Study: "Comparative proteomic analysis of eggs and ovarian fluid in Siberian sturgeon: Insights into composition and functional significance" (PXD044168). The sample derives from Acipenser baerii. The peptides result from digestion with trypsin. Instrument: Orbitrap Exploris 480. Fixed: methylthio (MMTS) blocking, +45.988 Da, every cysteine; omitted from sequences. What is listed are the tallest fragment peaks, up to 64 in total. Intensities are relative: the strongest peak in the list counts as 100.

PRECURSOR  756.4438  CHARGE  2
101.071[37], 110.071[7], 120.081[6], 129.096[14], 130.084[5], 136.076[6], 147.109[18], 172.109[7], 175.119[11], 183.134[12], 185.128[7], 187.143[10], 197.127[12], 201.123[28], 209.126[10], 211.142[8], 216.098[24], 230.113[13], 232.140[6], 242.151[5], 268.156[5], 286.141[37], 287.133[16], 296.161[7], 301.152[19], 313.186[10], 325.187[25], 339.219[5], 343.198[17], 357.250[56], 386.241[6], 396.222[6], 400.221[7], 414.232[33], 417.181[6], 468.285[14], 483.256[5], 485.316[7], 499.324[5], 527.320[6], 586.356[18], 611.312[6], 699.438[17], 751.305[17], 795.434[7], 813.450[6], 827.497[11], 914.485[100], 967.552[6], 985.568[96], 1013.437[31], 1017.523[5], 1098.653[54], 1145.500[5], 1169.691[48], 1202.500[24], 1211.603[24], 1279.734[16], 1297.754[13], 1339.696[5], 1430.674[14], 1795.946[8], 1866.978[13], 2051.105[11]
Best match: LTQALASQLTQPIK, 99%
Chemical formula: C67H118N18O21; Cleavages seen: 9 of 13; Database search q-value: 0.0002; Measured neutral mass: 1510.873 Da
Matched peaks: 357.25 [y3], 485.32 [y4], 586.36 [y5], 699.44 [y6], 827.50 [y7], 985.57 [y9], 1098.65 [y10], 1169.69 [y11], 1297.75 [y12], 343.20 [b3], 414.23 [b4], 527.32 [b5], 813.45 [b8], 130.08 [y1-NH3], 468.29 [y4-NH3], 967.55 [y9-H2O], 1279.73 [y12-H2O], 197.13 [b2-H2O], 325.19 [b3-H2O], 396.22 [b4-H2O], 795.43 [b8-H2O], 187.14 [a2], 386.24 [a4], 499.32 [a5], 185.13 [AL internal], 216.10 [SQ internal], 230.11 [TQ internal], 242.15 [QL internal], 287.13 [ASQ internal], 301.15 [TQA internal], 313.19 [QAL internal], 400.22 [LASQ internal], 101.07 [Q immonium]